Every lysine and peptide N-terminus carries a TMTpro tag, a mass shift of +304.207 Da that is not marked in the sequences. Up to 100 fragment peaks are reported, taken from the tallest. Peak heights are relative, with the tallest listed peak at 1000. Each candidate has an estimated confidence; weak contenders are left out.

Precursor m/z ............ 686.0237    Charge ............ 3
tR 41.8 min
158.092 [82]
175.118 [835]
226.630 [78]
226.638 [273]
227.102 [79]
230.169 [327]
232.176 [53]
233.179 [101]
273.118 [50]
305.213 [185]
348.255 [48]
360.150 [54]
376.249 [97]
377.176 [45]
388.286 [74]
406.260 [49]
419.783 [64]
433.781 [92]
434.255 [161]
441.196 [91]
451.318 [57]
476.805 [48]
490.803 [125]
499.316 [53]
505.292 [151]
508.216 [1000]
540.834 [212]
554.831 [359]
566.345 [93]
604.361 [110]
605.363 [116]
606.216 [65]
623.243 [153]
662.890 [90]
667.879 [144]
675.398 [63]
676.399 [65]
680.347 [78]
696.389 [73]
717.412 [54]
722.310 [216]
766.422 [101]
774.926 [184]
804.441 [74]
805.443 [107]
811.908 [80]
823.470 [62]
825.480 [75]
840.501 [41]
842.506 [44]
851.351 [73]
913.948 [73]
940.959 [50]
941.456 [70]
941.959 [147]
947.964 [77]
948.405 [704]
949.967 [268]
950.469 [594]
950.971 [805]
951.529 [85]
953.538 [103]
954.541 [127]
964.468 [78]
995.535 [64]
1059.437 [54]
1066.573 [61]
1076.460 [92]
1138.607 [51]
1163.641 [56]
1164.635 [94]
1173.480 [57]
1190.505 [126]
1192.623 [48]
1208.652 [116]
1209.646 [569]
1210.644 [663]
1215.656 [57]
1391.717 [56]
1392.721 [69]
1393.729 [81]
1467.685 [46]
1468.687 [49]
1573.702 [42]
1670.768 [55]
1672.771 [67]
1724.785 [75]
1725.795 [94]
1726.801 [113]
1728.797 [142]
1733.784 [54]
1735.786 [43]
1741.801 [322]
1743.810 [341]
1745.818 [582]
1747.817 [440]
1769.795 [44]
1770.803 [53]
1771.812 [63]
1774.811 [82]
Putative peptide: EKNQPEVDMSDR
Estimated confidence: near certain
Modified residues: only the fixed ones; Formula: C73[13C]14H144N20[15N]4O30S; Monoisotopic mass: 2055.0552 Da; Mass error: -2.9 ppm; Explained intensity: 35%; Bonds covered: 10 of 11; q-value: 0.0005; Protein: Ras suppressor protein 1 (Rsu1, Q01730); Location: 14-25; Taxon: Mus musculus; Observed mass: 2055.049 Da; Residues the ladder does not order: S10-D11
Ion assignments: y1-NH3 at 158.092, y1 at 175.118, y2-NH3 at 273.118, intact tag at 305.213, y3-NH3 at 360.150, y3 at 377.176, a1 at 406.260, b2++ at 433.781, b1 at 434.255, internal PEVD at 441.196, b3++ at 490.803, y4 at 508.216, b4++ at 554.831, y5-NH3 at 606.216, y5 at 623.243, b6++ at 667.879, internal KNQ at 675.398, p-NH3+++ at 680.347, b7++ at 717.412, y6 at 722.310, b8++ at 774.926, y11++ at 811.908, y7 at 851.351, y8 at 948.405, y9-NH3 at 1059.437, y9 at 1076.460, y10-NH3 at 1173.480, y10 at 1190.505

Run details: The sample material stems from Mus musculus. Recorded for this sample: material: tibialis anterior muscle; fraction: 54. The protease here was trypsin. Acquired on Orbitrap Exploris 480 with HCD.